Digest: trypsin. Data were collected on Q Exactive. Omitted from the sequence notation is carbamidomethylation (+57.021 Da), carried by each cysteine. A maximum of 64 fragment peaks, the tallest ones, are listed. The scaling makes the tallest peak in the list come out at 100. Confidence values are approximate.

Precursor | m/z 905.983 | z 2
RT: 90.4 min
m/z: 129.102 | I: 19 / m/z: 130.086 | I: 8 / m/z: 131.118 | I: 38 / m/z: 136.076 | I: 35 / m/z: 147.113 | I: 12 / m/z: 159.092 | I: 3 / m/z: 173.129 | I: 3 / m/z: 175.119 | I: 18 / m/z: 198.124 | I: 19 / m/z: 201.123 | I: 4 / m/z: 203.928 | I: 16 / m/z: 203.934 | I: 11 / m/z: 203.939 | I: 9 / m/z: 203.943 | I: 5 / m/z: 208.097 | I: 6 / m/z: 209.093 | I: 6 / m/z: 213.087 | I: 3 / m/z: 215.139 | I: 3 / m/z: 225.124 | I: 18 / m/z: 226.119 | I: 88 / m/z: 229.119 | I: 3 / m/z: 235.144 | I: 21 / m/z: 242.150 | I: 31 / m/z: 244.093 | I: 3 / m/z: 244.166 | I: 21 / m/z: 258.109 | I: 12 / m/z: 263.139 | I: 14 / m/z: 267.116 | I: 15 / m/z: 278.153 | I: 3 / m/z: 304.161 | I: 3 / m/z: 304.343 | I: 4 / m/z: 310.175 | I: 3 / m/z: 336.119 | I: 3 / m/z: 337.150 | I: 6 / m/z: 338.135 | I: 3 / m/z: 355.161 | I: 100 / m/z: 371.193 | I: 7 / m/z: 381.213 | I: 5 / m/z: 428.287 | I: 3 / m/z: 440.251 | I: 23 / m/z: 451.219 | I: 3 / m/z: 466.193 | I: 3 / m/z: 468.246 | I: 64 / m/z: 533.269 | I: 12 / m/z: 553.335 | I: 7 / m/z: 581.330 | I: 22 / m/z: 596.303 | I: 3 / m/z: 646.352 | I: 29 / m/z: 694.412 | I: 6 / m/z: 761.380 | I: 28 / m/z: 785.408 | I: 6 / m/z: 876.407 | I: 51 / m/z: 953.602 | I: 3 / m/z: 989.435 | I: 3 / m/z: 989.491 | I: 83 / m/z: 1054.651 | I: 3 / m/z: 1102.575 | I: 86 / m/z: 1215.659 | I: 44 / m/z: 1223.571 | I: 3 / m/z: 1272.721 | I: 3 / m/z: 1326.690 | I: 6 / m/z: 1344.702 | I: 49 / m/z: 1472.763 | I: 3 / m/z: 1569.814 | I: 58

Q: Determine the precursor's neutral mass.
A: Neutral mass = 2 × (m/z − 1.00728) = 1809.951 Da.

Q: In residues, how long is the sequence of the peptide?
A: It contains 15 residues.

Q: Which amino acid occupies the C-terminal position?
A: Arginine (R)

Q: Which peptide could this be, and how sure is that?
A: LQPQEIIIDDLTQER - secure, 99%

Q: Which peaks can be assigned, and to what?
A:
175.119: y1
304.161: y2
533.269: y4
646.352: y5
761.380: y6
876.407: y7
989.491: y8
1102.575: y9
1215.659: y10
1344.702: y11
1472.763: y12
1569.814: y13
785.408: y13^2+
242.150: b2
596.303: b5
1326.690: y11-18
225.124: b2-17
198.124: int(QP-28)
201.123: int(ID-28)
215.139: int(LT)
226.119: int(QP)
229.119: int(ID)
258.109: int(QE)
337.150: int(PQE-18)
355.161: int(PQE)
371.193: int(QEI)
468.246: int(PQEI)
581.330: int(PQEII)
694.412: int(PQEIII)

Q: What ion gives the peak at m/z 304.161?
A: Assignment for m/z 304.161: y2, i.e. the last 2 residues (ER), charge 1+.